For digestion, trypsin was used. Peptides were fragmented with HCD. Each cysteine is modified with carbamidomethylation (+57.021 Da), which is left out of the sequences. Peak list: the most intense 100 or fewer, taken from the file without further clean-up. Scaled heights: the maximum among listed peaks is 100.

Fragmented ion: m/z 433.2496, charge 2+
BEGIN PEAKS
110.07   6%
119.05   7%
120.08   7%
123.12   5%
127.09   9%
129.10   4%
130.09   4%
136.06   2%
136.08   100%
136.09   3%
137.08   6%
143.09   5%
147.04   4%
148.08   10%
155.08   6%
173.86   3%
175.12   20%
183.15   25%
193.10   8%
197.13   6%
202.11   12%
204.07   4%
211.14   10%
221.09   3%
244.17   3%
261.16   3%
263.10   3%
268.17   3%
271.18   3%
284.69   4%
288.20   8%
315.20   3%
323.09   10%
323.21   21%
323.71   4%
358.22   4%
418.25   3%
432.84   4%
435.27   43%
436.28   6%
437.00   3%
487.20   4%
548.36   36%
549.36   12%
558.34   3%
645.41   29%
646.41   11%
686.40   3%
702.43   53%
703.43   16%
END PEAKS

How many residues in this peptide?
Residue count: 7.

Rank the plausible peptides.
YGPLFLR (99%)

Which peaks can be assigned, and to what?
{"136.08": "Imm-Y", "702.43": "y6", "435.27": "y3", "548.36": "y4", "645.41": "y5", "183.15": "int(PL-28)", "323.21": "y5^2", "175.12": "y1", "703.43": "y6 iso1", "549.36": "y4 iso1", "646.41": "y5 iso1", "211.14": "int(PL)", "127.09": "int(GP-28)", "193.10": "a2", "288.20": "y2", "120.08": "Imm-F", "155.08": "int(GP)", "436.28": "y3 iso1", "137.08": "Imm-Y iso1", "323.71": "y5^2 iso1", "261.16": "int(LF)", "271.18": "y2-17", "221.09": "b2", "418.25": "y3-17", "268.17": "int(GPL)"}

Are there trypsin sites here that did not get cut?
Missed cleavages: none.

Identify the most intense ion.
Identity of m/z 136.08: Imm-Y - the immonium ion of tyrosine.

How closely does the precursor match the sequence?
Against the calculated m/z of 433.2502, the error is -1.3 ppm.

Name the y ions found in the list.
y1, y2, y3, y4, y5 and y6.